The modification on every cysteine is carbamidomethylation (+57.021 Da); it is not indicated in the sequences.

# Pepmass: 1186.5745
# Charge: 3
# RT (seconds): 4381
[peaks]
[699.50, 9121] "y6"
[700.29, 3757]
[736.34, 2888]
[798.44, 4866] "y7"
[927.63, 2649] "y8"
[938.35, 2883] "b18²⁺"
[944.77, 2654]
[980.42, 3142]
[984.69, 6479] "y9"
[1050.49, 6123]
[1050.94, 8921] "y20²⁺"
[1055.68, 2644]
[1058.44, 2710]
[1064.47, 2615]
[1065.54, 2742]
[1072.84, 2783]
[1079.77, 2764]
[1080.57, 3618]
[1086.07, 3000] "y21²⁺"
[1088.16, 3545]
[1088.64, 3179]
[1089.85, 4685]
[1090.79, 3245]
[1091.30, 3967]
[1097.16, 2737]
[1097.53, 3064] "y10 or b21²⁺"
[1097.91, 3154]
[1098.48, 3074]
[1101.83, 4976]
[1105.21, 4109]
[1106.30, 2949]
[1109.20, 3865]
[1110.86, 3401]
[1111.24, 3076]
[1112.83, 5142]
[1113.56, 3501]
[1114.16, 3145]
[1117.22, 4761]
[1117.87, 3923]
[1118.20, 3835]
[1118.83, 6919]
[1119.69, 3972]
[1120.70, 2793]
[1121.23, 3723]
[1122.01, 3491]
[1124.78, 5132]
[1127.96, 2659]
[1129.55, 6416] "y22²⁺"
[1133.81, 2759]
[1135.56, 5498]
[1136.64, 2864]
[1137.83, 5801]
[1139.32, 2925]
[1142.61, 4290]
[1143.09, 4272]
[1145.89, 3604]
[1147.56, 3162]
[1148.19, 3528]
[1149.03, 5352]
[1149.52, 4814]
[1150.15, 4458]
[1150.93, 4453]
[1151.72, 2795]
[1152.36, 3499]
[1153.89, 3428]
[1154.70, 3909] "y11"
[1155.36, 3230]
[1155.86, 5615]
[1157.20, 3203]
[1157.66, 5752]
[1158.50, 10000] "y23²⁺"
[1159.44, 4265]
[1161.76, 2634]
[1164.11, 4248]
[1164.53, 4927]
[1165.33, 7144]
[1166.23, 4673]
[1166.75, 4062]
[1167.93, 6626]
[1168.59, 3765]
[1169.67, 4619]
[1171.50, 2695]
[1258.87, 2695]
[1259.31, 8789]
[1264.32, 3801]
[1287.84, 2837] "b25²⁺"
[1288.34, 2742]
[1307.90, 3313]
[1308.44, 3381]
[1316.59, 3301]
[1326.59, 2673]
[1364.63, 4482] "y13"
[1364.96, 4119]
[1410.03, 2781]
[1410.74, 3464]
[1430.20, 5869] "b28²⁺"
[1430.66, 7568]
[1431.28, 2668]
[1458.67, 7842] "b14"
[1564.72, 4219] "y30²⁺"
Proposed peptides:
#1 M(ox)PGEPRPAYLDGSAPGDFGFDPLGLGEVPANLER (confidence 0.85)
Backbone bonds with an ion: 12 of 33; Organism: Arabidopsis thaliana; Neutral mass: 3556.702 Da; Stretches of unproven order: M1-E4, P5-D11, P15-F18, G19-D21, P22-L23, G24-L25, P29-R34

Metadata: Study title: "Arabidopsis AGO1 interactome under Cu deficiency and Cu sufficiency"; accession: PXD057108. Species: Arabidopsis thaliana. Seedlings grown 12 days on Cu-sufficient or Cu-deficient plates; TST-AGO1 complexes purified on Strep-Tactin XT; short SDS-PAGE, in-gel trypsin digestion, C18 desalting; nanoLC C18 60 min gradient, Orbitrap Fusion positive DDA Top50 with CID ion-trap MS/MS. Conditions of this sample: strain: Col-0; material: seedlings; time: 12 days growth; extract: Strep-Tactin affinity purification of TST-AGO1 complexes. Proteins were digested with trypsin. Mass spectrometer Orbitrap Fusion, fragmentation CID. Fragment masses are of low resolution, good to about 0.5 m/z.